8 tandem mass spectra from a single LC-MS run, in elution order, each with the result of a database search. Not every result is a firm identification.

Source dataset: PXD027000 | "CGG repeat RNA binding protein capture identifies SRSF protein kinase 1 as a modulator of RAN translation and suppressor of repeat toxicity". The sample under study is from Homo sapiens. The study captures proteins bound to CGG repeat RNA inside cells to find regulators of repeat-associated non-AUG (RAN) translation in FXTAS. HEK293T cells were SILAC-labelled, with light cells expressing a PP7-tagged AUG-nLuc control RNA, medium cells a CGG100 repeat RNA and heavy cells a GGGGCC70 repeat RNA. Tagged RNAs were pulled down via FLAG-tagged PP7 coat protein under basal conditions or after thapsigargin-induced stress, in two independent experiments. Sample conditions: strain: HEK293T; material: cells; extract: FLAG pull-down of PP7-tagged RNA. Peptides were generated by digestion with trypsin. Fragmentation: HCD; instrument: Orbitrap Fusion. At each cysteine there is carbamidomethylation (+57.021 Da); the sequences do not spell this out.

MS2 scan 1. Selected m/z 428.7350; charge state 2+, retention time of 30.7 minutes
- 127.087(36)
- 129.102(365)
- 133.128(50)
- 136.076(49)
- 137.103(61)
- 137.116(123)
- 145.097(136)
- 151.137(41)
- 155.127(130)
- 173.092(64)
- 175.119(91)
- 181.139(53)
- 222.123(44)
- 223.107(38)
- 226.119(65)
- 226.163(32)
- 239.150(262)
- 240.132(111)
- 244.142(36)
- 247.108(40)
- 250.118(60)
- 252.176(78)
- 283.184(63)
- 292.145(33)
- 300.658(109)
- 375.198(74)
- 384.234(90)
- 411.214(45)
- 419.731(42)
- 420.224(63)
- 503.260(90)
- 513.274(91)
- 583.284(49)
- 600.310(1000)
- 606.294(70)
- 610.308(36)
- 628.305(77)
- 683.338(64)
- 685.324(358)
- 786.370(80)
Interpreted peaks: 175.119 y1, 226.119 internal-PQ, 239.150 b2-18, 240.132 b2-17, 292.145 y5-17^2, 300.658 y5^2, 375.198 y3, 419.731 parent-18^2, 420.224 parent-17^2, 503.260 y4, 583.284 y5-17, 600.310 y5
Best match: QKPQAER
Est. probability: 95%
Mods: none
Formula: C35H61N13O12
Calculated monoisotopic mass: 855.4563 Da
Mass error: -1.0 ppm
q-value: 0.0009

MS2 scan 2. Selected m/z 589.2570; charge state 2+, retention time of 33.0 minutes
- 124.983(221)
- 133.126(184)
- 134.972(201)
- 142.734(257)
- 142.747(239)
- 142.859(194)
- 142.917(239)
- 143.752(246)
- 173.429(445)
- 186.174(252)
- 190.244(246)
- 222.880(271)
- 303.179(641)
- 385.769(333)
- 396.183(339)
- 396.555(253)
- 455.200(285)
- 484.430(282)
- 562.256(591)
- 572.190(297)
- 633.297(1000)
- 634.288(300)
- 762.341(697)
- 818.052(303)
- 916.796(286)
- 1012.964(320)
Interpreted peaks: 303.179 y2, 562.256 y5, 633.297 y6, 762.341 y7
Best match: ETGQEASGDQR
Est. probability: 90%
Mods: none
Formula: C44H72N16O22
Calculated monoisotopic mass: 1176.5007 Da
Mass error: -1.1 ppm
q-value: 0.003

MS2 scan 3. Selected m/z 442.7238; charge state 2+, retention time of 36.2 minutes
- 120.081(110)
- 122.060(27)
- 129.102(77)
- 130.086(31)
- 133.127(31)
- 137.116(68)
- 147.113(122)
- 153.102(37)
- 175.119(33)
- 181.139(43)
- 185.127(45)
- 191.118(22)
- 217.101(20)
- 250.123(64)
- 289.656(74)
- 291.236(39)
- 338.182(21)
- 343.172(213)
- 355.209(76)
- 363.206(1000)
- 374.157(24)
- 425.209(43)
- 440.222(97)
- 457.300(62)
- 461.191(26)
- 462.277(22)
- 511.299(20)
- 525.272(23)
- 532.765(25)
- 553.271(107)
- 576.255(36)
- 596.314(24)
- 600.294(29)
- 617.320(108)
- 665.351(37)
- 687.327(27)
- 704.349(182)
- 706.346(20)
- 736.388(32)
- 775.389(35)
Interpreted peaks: 129.102 y1-18, 130.086 y1-17, 147.113 y1, 511.299 y4
Best match: NCVHVQK
Est. probability: 85%
Alternative assignments: anything else (15%)
Mods: only the fixed ones
Formula: C36H61N13O11S
Calculated monoisotopic mass: 883.4334 Da
Mass error: -0.4 ppm
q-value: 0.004

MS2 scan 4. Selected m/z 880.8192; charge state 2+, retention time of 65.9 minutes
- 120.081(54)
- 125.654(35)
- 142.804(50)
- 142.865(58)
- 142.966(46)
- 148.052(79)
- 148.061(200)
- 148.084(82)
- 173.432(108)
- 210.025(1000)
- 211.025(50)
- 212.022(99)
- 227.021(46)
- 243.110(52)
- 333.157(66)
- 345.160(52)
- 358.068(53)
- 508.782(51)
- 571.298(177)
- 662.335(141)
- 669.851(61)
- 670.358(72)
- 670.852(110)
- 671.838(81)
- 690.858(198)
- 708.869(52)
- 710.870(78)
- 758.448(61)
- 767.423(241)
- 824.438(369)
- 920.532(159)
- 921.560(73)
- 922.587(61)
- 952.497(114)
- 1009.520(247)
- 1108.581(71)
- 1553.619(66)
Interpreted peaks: -
Best match: none found

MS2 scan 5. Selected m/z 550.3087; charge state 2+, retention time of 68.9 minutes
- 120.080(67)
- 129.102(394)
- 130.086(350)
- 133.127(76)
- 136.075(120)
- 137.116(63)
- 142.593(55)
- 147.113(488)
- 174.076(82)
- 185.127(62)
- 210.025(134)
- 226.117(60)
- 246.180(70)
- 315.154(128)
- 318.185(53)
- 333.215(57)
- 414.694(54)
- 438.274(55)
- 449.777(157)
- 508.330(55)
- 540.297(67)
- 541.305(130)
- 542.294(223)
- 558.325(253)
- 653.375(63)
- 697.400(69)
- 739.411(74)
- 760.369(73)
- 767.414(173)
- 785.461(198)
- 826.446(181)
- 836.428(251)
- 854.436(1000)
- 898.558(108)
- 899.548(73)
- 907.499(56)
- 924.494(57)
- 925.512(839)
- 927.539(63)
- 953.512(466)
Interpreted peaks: 129.102 y1-18, 130.086 y1-17, 147.113 y1, 226.117 b2-18, 246.180 y2, 318.185 b6-18^2, 333.215 y3, 541.305 parent-18^2, 558.325 y5-17, 653.375 b6, 739.411 a7, 767.414 b7, 826.446 a8, 836.428 b8-18, 854.436 b8, 925.512 a9, 953.512 b9
Best match: KDSPPKNSVK
Est. probability: 90%
Mods: none
Formula: C47H82N14O16
Calculated monoisotopic mass: 1098.6033 Da
Mass error: -0.4 ppm
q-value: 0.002

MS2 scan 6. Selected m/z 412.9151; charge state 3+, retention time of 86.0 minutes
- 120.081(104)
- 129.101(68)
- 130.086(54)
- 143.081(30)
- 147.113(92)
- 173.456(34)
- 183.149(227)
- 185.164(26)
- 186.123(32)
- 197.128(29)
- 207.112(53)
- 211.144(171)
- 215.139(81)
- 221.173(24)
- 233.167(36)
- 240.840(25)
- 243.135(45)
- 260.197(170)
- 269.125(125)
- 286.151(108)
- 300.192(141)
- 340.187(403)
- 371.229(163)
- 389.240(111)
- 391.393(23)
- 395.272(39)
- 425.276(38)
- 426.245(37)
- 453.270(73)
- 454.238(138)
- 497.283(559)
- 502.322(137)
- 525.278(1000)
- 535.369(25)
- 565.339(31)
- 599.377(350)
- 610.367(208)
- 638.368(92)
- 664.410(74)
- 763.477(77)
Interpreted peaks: 129.101 y1-18, 130.086 y1-17, 143.081 internal-AA, 147.113 y1, 183.149 internal-IP-28, 211.144 internal-IP, 215.139 internal-IE-28, 243.135 internal-IE, 260.197 y2, 269.125 b2-17, 286.151 b2, 300.192 y5^2, 340.187 internal-PIE, 371.229 y3-18, 389.240 y3, 426.245 a4, 453.270 internal-IPIE, 454.238 b4, 497.283 a5, 502.322 y4, 525.278 b5, 599.377 y5, 610.367 a6, 638.368 b6
Best match: ERPAAIPIEIK
Est. probability: 99%
Mods: none
Formula: C56H97N15O16
Calculated monoisotopic mass: 1235.7238 Da
Mass error: -0.2 ppm
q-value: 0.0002

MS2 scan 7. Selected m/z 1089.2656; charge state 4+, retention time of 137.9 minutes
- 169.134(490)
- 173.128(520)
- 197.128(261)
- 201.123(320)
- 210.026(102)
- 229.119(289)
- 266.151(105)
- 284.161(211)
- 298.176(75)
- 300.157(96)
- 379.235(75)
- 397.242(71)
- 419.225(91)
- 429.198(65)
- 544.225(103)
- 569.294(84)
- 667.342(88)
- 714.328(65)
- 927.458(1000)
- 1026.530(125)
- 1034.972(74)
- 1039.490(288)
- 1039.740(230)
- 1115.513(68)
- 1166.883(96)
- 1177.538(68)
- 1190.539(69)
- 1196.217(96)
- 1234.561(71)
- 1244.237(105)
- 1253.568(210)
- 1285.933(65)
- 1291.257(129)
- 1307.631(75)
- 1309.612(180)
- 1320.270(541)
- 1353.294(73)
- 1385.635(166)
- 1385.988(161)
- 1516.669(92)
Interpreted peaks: -
Best match: none found

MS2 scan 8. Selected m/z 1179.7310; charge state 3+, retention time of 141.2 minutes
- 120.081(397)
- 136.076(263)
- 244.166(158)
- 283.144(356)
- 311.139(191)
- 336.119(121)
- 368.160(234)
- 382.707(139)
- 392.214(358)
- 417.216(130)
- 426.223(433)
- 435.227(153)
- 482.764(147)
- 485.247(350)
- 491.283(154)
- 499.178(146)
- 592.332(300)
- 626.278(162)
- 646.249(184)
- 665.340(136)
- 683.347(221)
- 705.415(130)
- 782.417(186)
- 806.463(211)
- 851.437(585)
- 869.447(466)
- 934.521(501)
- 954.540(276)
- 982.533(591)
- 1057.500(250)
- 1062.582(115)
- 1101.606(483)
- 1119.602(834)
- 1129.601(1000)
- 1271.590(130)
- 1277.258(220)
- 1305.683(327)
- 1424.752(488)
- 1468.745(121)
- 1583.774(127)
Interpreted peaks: -
Best match: none found